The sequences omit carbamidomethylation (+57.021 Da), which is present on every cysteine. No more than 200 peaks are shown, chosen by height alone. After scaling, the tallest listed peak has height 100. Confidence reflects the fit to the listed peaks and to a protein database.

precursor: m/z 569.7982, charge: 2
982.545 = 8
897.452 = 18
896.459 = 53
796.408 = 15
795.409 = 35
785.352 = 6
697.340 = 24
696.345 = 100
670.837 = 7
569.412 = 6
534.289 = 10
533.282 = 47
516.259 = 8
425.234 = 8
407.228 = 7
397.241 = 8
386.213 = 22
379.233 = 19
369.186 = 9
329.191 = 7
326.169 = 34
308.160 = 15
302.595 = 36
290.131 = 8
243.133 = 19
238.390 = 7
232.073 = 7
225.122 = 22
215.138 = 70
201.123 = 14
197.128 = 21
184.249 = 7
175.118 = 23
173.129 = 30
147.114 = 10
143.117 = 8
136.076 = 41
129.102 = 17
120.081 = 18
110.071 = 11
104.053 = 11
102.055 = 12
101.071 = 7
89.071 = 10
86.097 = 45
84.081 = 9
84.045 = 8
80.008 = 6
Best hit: ELTVYFGGPR (99%)
Mass error: -0.0 ppm | Bonds covered: 7 of 9 | From protein: Fatty acid synthase subunit beta (ASPBRDRAFT_194025, A0A1L9UV02) | Protein positions: 1743-1752 | Protein's organism: Aspergillus brasiliensis | Measured neutral mass: 1137.582 Da | Residues whose order the peaks leave open: E1-L2, G8-P9
Matched peaks:
- 175.118: y1
- 329.191: y3
- 386.213: y4
- 533.282: y5
- 696.345: y6
- 795.409: y7
- 896.459: y8
- 243.133: b2
- 369.186: y4-NH3
- 516.259: y5-NH3
- 225.122: b2-H2O
- 326.169: b3-H2O
- 425.234: b4-H2O
- 102.055: a1
- 215.138: a2
- 173.129: TV-CO internal
- 201.123: TV internal
- 84.045: immonium E-H2O
- 86.097: immonium L/I
- 120.081: immonium F
- 136.076: immonium Y
- 534.289: y5 M+1
- 796.408: y7 M+1

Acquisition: Biological source: Aspergillus brasiliensis CBS 101740. Sample details: strain: CBS 101740; material: conidia; treatment: untreated control; dose: 0 J/cm2. The protease here was trypsin. MS used: Q Exactive HF.